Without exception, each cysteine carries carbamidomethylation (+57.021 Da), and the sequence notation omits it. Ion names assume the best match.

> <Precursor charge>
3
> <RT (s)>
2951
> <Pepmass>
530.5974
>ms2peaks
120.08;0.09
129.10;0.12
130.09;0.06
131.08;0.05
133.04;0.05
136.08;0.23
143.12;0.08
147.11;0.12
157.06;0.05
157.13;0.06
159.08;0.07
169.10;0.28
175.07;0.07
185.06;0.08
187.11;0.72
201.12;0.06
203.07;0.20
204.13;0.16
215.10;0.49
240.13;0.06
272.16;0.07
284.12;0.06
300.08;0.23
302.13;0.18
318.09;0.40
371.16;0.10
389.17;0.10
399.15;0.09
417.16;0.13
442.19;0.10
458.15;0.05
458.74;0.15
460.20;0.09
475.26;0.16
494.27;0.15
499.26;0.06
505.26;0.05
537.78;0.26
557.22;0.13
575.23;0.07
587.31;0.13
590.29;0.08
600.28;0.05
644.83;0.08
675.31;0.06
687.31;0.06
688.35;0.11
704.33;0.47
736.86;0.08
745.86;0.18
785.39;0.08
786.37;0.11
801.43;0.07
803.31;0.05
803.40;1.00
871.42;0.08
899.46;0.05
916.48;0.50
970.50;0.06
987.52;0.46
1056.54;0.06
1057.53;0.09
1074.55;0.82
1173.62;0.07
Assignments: y1 = 147.11 | y2 = 204.13 | y4 = 475.26 | y5 = 590.29 | y6 = 704.33 | y7 = 803.40 | y8 = 916.48 | y8++ = 458.74 | y9 = 987.52 | y9++ = 494.27 | y10 = 1074.55 | y10++ = 537.78 | y11 = 1173.62 | y11++ = 587.31 | y12++ = 644.83 | y13++ = 688.35 | y14++ = 745.86 | b2 = 215.10 | b3 = 302.13 | b4 = 417.16 | y1-H2O = 129.10 | y1-NH3 = 130.09 | y6-NH3 = 687.31 | y7-H2O = 785.39 | y7-NH3 = 786.37 | y8-NH3 = 899.46 | y9-NH3 = 970.50 | y10-H2O = 1056.54 | y10-NH3 = 1057.53 | y14-H2O++ = 736.86 | b3-H2O = 284.12 | b4-H2O = 399.15 | a2 = 187.11 | a4 = 389.17 | internal SA-CO = 131.08 | internal SA = 159.08 | internal DS-CO = 175.07 | internal DS-H2O = 185.06 | internal DS = 203.07 | internal SAI = 272.16 | internal DSD-H2O = 300.08 | internal DSD = 318.09
Proposed sequence: VDSDVSAIVNDRDGK (confidence 0.99)
PTMs: none
Chemical formula: C64H108N20O27
Precursor error: +0.7 ppm
Share of listed intensity explained: 82%
Bonds covered: 13 of 14
Protein match: E3 SUMO-protein ligase RanBP2-like (LOC113492734, A0A7E5VD10)
Position in protein: 755-769
Organism: Trichoplusia ni
Order not fixed by the main ion series: R12-D13

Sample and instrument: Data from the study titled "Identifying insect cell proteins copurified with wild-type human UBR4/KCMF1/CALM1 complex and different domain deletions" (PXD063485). The sample comes from Trichoplusia ni. Recorded for this sample: strain: High Five cells; material: purified recombinant human UBR4/KCMF1/CALM1 complex with copurified insect proteins; extract: HisTrap affinity and size-exclusion purification. enzyme=trypsin. MS instrument: Orbitrap Exploris 480 | fragmentation: HCD.